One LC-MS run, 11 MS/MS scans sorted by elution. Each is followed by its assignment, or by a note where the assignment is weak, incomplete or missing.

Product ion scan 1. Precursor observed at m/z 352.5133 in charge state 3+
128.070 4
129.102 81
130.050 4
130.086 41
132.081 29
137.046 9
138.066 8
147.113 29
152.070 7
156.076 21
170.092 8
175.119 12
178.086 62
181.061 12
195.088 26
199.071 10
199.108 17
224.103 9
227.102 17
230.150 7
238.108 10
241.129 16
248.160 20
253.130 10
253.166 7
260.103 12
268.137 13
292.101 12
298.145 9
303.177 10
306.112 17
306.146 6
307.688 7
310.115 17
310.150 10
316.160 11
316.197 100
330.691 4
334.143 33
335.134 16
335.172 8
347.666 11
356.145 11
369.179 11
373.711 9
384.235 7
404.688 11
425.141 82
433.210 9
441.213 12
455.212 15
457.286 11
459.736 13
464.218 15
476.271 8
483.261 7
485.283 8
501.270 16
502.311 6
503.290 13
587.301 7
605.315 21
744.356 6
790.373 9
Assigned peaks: 129.10 (y1-18); 130.09 (y1-17); 147.11 (y1); 195.09 (b2); 230.15 (y2-18); 248.16 (y2); 292.10 (b3-18); 307.69 (y5-17^2); 310.12 (b3); 316.20 (y5^2); 347.67 (b6^2); 373.71 (y6^2); 384.24 (int LRN); 404.69 (b7^2); 425.14 (b4); 455.21 (b8^2); 459.74 (y8^2); 485.28 (int LRNT)
Top hit: HGDDLRNTK (almost certain)
Chemical formula: C42H70N16O16
Precursor neutral mass: 1054.518 Da

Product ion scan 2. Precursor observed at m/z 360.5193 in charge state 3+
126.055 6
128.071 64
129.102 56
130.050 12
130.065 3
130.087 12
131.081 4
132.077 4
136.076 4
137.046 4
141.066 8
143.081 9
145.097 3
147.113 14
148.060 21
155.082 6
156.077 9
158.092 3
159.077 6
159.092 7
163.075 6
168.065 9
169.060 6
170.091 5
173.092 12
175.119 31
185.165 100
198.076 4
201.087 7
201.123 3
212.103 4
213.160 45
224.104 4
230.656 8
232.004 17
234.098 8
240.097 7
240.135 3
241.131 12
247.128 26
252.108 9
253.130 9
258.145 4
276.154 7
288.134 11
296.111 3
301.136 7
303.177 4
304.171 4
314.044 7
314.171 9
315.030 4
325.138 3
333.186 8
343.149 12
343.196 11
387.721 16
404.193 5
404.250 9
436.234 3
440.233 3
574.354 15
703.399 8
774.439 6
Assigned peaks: 129.10 (y1-18); 130.09 (y1-17); 147.11 (y1); 258.15 (y2-18); 276.15 (y2); 343.20 (y6-18^2); 387.72 (y7^2); 404.25 (y3); 574.35 (y5); 703.40 (y6); 774.44 (y7)
Top hit: M(ox)SAAEAVKEK (highly likely)
Chemical formula: C44H78N12O17S
Precursor neutral mass: 1078.536 Da

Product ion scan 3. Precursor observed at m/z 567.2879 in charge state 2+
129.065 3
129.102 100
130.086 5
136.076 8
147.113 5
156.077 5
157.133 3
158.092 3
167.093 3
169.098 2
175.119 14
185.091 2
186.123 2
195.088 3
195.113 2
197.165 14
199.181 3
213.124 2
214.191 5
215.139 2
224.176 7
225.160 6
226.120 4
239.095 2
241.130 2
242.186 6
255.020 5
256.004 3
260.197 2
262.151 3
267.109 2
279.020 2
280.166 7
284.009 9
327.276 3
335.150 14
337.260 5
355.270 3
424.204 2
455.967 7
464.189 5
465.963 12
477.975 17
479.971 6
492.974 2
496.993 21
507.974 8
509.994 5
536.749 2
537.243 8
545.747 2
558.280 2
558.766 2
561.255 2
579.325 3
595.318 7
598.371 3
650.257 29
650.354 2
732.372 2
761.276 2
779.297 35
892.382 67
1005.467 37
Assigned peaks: 158.09 (y1-17); 175.12 (y1); 214.19 (a2); 224.18 (b2-18); 225.16 (b2-17); 242.19 (b2); 327.28 (a3); 335.15 (y2); 337.26 (b3-18); 355.27 (b3); 464.19 (y3); 558.28 (parent-18^2); 558.77 (parent-17^2); 650.26 (y5); 779.30 (y6); 892.38 (y7); 1005.47 (y8)
Top hit: KLLEGEEC(cam)R (almost certain)
Chemical formula: C46H80N14O17S
Precursor neutral mass: 1132.561 Da

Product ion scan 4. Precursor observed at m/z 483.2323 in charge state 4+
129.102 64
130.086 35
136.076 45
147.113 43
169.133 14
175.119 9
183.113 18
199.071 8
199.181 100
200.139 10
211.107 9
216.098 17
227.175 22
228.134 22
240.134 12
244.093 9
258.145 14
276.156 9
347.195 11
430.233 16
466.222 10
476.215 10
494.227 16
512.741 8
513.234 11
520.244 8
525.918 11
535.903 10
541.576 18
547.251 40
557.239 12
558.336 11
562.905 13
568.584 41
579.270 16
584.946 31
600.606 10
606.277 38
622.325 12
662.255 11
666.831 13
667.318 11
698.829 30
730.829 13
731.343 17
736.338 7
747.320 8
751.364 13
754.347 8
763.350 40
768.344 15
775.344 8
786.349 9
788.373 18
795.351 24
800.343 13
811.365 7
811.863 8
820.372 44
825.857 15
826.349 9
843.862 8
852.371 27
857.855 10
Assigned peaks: 129.10 (y1-18); 130.09 (y1-17); 136.08 (imm Y); 147.11 (y1); 199.18 (a2); 200.14 (int LN-28); 216.10 (int NE-28); 227.18 (b2); 228.13 (int LN); 244.09 (int NE); 258.15 (y2-18); 276.16 (y2); 347.20 (y3); 430.23 (y4-64); 476.22 (y4-18); 494.23 (y4); 512.74 (y8-18^2); 513.23 (y8-17^2); 568.58 (y13^3); 606.28 (y14^3); 622.33 (y5); 698.83 (y11-64^2); 730.83 (y11^2); 751.36 (y6); 763.35 (y12-64^2); 786.35 (y12-18^2); 795.35 (y12^2); 820.37 (y13-64^2); 843.86 (y13-17^2); 852.37 (y13^2)
Top hit: ILNEM(ox)RDQYEKM(ox)AEK (almost certain)
Chemical formula: C80H132N22O29S2
Precursor neutral mass: 1928.900 Da

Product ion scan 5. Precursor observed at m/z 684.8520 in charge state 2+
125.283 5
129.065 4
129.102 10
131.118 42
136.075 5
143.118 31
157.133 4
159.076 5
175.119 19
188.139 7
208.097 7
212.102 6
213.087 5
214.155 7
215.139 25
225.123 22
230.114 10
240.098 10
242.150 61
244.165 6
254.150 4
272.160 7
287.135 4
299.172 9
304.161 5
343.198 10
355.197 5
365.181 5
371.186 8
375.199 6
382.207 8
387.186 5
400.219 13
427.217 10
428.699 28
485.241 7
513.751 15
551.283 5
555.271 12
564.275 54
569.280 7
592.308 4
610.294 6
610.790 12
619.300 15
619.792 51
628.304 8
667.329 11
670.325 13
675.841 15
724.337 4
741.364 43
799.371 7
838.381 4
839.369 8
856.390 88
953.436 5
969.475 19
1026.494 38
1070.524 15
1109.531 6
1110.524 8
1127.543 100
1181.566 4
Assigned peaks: no ion series assigned
Top hit: no reliable match
Precursor neutral mass: 1367.689 Da

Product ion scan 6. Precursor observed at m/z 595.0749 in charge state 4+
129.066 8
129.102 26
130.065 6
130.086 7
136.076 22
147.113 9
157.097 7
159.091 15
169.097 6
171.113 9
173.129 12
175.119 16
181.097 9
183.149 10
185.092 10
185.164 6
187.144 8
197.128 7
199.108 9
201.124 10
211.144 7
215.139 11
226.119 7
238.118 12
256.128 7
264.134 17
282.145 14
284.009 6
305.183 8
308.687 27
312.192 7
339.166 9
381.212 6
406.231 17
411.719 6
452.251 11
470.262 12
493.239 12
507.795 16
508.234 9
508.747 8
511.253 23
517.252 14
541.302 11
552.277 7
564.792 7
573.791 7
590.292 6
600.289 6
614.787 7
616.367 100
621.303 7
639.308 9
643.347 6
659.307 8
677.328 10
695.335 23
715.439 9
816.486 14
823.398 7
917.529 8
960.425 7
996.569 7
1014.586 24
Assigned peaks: 129.07 (b2); 129.10 (y1-18); 130.09 (y1-17); 147.11 (y1); 201.12 (y2-17); 226.12 (b3); 238.12 (int PGT-18); 256.13 (int PGT); 264.13 (int PSP-18); 282.15 (int PSP); 305.18 (y3); 308.69 (y6^2); 312.19 (int PIT); 339.17 (int PSPG); 406.23 (y4); 470.26 (int PGTTL); 507.80 (y10^2); 511.25 (int PPAGTS); 541.30 (int PGTTLA); 552.28 (b7); 616.37 (y6); 621.30 (b8-18); 639.31 (b8); 715.44 (y7); 816.49 (y8); 823.40 (b10); 917.53 (y9); 996.57 (y10-18); 1014.59 (y10)
Top hit: GAPPAGTSPSPGTTLAPTTVPITSAK (almost certain)
Chemical formula: C104H173N27O36
Precursor neutral mass: 2376.270 Da

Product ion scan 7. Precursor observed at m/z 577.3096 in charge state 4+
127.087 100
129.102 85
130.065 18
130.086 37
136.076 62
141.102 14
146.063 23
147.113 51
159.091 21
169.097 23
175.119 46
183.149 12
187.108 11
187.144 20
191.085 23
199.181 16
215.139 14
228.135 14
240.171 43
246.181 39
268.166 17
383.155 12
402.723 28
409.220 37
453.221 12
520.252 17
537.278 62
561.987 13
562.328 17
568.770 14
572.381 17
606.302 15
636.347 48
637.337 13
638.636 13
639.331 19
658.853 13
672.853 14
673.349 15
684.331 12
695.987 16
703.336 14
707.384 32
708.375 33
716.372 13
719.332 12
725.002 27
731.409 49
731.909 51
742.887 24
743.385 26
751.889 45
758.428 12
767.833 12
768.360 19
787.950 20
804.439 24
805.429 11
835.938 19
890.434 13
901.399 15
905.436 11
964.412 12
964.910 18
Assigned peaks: 136.08 (imm Y); 159.09 (imm W); 175.12 (y1); 268.17 (int PAV); 402.72 (y7^2); 409.22 (y3); 520.25 (y4-17); 537.28 (y4); 636.35 (y5); 637.34 (b10^2); 672.85 (b11^2); 673.35 (b11^2 M+1); 707.38 (y6); 708.38 (b12^2); 742.89 (b13-18^2); 743.39 (b13-17^2); 751.89 (b13^2); 804.44 (y7); 835.94 (b15^2)
Top hit: KEYRKPIDWGAASPAVQSFR (highly likely)
Chemical formula: C105H160N30O29
Precursor neutral mass: 2305.209 Da

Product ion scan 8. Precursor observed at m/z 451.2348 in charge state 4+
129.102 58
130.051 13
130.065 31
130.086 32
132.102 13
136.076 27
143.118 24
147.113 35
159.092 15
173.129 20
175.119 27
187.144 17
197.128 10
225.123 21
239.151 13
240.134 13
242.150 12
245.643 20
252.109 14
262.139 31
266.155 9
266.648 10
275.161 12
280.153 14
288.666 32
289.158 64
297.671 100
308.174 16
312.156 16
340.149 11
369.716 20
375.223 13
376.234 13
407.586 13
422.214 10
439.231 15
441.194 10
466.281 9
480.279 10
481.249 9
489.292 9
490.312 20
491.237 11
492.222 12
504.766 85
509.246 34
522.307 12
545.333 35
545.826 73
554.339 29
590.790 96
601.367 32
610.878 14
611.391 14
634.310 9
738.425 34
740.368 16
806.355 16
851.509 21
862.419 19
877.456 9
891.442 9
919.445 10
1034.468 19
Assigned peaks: 129.10 (y1-18); 130.09 (y1-17); 136.08 (imm Y); 143.12 (a2); 147.11 (y1); 159.09 (imm W); 262.14 (y2); 308.17 (b3); 375.22 (y3); 422.21 (b4); 481.25 (a5); 491.24 (b5-18); 492.22 (b5-17); 504.77 (y7^2); 509.25 (b5); 590.79 (y9^2); 634.31 (int YRWQ)
Top hit: GIHNSIGDYRWQLDK (almost certain)
Chemical formula: C80H120N24O24
Precursor neutral mass: 1800.910 Da

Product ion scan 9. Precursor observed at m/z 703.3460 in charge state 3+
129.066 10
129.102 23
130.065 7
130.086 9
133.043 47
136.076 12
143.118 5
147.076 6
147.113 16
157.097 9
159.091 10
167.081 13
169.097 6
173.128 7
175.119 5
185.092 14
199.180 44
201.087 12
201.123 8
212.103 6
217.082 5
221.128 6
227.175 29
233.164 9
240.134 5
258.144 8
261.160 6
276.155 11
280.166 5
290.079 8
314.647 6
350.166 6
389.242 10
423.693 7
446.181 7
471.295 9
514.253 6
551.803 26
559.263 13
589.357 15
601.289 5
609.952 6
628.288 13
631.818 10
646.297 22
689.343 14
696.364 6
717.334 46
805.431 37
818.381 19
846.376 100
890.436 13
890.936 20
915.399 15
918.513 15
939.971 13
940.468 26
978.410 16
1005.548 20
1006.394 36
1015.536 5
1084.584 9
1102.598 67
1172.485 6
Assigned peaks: 129.10 (y1-18); 130.09 (y1-17); 133.04 (imm C(cam)); 147.11 (y1); 157.10 (int PS-28); 167.08 (int PS-18); 173.13 (int LS-28); 185.09 (int PS); 199.18 (int LL-28); 201.09 (int AE); 201.12 (int LS); 217.08 (int TD); 227.18 (int LL); 258.14 (y2-18); 276.16 (y2); 290.08 (int C(cam)E); 314.65 (b5-18^2); 350.17 (b6-18^2); 389.24 (y3); 423.69 (b7^2); 446.18 (b3); 514.25 (int PSLTD); 551.80 (y10^2); 559.26 (b4); 589.36 (y5); 628.29 (b5-18); 631.82 (y11^2); 646.30 (b5); 689.34 (a6); 717.33 (b6); 805.43 (y7); 818.38 (a7); 846.38 (b7); 918.51 (y8); 1005.55 (y9); 1084.58 (y10-18); 1102.60 (y10); 1172.49 (b10-18)
Top hit: RC(cam)ELSAEC(cam)PSLTDSLLEK (almost certain)
Chemical formula: C86H146N24O33S2
Precursor neutral mass: 2107.016 Da

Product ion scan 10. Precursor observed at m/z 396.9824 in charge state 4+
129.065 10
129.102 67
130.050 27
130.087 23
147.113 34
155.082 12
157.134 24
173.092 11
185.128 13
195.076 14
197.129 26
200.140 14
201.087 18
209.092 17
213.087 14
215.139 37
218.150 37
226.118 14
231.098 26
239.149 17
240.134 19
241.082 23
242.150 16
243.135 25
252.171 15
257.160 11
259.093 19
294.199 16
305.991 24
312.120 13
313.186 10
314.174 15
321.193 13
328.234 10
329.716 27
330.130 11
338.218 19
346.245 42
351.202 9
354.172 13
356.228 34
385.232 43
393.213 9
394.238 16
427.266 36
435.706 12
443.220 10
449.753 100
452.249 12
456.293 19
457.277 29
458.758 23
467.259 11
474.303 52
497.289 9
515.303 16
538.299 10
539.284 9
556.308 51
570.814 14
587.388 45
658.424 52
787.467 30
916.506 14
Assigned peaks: 129.10 (y1-18); 130.09 (y1-17); 147.11 (y1); 157.13 (int LA-28); 173.09 (int AE-28); 185.13 (int LA); 200.14 (y2-18); 201.09 (int AE); 215.14 (int EL-28); 218.15 (y2); 226.12 (b2-17); 231.10 (int EE-28); 241.08 (int EE-18); 242.15 (int LQ); 243.14 (int EL); 257.16 (int QK); 259.09 (int EE); 294.20 (y5^2); 312.12 (int EEA-18); 313.19 (int ALQ); 328.23 (a3); 329.72 (y6^2); 330.13 (int EEA); 338.22 (b3-18); 346.25 (y3); 356.23 (b3); 385.23 (y7-18^2); 394.24 (y7^2); 427.27 (b4); 449.75 (y8-18^2); 456.29 (y4-18); 457.28 (y4-17); 458.76 (y8^2); 474.30 (y4); 515.30 (y9^2); 538.30 (b5-18); 539.28 (b5-17); 556.31 (b5); 570.81 (y10-18^2); 587.39 (y5); 658.42 (y6); 787.47 (y7); 916.51 (y8)
Top hit: NKLAELEEALQKAK (almost certain)
Chemical formula: C69H121N19O23
Precursor neutral mass: 1583.900 Da

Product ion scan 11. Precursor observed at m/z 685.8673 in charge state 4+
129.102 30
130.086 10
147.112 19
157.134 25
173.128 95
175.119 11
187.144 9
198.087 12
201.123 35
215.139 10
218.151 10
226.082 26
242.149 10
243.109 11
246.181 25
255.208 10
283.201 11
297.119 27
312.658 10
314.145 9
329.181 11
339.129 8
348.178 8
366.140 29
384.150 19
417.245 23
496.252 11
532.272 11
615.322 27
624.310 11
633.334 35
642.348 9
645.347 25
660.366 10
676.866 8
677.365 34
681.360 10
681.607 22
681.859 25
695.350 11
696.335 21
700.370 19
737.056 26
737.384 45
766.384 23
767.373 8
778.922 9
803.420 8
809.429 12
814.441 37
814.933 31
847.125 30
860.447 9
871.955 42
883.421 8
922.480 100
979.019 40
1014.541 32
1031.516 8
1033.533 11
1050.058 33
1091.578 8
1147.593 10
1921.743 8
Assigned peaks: 129.10 (y1-18); 130.09 (y1-17); 147.11 (y1); 187.14 (int IT-28); 201.12 (y2-17); 215.14 (int IT); 218.15 (y2); 226.08 (b2-17); 242.15 (int LQ); 243.11 (b2); 297.12 (b3-17); 314.15 (b3); 329.18 (y3-17); 384.15 (b4-17); 417.25 (y4); 496.25 (b5-18); 532.27 (y5); 615.32 (y17^3); 624.31 (b6-18); 660.37 (y6); 681.36 (parent-18^4); 681.61 (parent-17^4); 681.86 (parent-17^4 M+1); 695.35 (b7-18); 696.34 (b7-17); 700.37 (y20^3); 737.06 (b21^3); 737.38 (b21^3 M+1); 766.38 (b8-18); 767.37 (b8-17); 778.92 (y14^2); 814.44 (y15^2); 871.96 (y16^2); 883.42 (b17-18^2); 922.48 (y17^2); 979.02 (y18^2); 1014.54 (y19^2); 1050.06 (y20^2)
Top hit: QNASLQAAITDAEQRGELALKDAQAK (almost certain)
Chemical formula: C114H194N36O42
Precursor neutral mass: 2739.440 Da

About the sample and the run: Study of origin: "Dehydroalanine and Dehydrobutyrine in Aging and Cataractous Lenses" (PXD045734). Derived from Homo sapiens. Sample details: material: lens fiber cells; extract: urea-insoluble fraction; lens region: cortex. The proteins were cleaved with trypsin. Recorded with HCD fragmentation (instrument: Q Exactive).